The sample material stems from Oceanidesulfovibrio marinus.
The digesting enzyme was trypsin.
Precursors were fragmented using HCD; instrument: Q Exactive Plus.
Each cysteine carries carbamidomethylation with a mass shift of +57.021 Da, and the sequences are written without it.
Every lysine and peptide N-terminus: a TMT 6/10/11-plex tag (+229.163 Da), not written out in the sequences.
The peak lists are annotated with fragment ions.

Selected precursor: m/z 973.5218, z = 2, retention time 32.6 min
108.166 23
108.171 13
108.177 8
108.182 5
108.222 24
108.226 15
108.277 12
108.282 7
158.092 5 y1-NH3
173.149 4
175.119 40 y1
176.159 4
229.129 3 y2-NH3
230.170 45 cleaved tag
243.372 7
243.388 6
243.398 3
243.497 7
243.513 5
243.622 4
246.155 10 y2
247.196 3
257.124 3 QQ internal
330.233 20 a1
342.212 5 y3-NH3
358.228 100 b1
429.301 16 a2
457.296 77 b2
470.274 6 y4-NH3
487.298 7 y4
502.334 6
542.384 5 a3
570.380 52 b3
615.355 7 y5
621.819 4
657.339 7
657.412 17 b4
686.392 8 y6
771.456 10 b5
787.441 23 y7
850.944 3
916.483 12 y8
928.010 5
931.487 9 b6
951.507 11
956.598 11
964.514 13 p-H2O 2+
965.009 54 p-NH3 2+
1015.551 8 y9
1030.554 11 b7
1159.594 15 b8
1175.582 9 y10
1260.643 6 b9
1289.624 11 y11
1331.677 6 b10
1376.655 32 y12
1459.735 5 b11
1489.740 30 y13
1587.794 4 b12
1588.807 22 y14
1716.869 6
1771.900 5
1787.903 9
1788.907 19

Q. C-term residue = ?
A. The residue is arginine (R).

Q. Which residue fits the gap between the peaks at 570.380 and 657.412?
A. Observed difference: 87.032. Matching residue: serine (S). Residue mass: 87.032.

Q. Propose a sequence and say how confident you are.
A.
#1 QVLSNCVETAQQLAR 99%